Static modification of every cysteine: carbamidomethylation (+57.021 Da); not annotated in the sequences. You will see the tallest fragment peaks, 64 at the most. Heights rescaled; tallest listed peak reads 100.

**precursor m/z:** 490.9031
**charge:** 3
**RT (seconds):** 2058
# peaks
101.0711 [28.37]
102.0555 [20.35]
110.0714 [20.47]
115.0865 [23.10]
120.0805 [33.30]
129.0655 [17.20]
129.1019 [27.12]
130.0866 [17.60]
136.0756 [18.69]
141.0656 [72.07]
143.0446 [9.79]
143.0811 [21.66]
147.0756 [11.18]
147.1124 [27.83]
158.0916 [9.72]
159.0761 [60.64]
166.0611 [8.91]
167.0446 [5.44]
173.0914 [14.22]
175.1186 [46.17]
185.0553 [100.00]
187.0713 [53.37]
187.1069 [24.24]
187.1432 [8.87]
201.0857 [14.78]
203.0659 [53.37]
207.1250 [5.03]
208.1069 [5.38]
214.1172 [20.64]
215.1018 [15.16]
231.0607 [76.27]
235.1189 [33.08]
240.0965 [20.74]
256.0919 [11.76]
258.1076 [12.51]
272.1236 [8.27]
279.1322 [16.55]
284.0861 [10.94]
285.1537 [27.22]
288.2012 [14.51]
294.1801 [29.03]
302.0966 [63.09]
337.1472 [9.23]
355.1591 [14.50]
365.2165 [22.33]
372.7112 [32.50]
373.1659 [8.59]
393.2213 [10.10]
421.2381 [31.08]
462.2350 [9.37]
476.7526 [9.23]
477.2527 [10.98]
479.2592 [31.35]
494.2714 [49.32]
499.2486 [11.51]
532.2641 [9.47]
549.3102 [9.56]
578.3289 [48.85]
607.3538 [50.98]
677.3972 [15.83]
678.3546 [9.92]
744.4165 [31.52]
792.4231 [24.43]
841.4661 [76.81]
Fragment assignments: 101.0711: Imm-Q | 102.0555: Imm-E | 110.0714: Imm-H | 120.0805: Imm-F | 158.0916: y1-NH3 | 175.1186: y1 | 203.0659: a2 | 231.0607: b2 | 258.1076: DAA internal | 272.1236: AAE internal | 284.0861: b3-H2O | 302.0966: b3 | 337.1472: EQP-H2O internal | 355.1591: EQP internal | 372.7112: y6^2+ | 393.2213: y3 | 421.2381: y7^2+ | 476.7526: y8-NH3^2+ | 477.2527: y8-NH3^2+ M+1 | 494.2714: y4 | 607.3538: y5 | 744.4165: y6 | 841.4661: y7
Matches:
1. DDAAEQPHLTAFR	0.99
PTMs: none | Chemical formula: C63H95N19O22 | Error: -1.7 ppm | Explained intensity: 43% | Cleavages seen: 8 of 12 | Precursor neutral mass: 1469.687 Da
Further peaks fit a co-eluting peptide: ADDVVNAFK, 2+, precursor 489.75. Ions: 147.1124: y1 | 187.0713: b2 | 294.1801: y2 | 365.2165: y3 | 479.2592: y4 | 578.3289: y5 | 677.3972: y6 | 792.4231: y7

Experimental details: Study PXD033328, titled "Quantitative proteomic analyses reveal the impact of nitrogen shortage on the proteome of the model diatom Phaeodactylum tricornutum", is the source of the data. The origin of the sample is Phaeodactylum tricornutum. Sample conditions: strain: Pt1 CCMP2561; material: cells; time: 7 days. Protease: trypsin. The peptide ions were fragmented by HCD; the mass spectrometer was Q Exactive HF.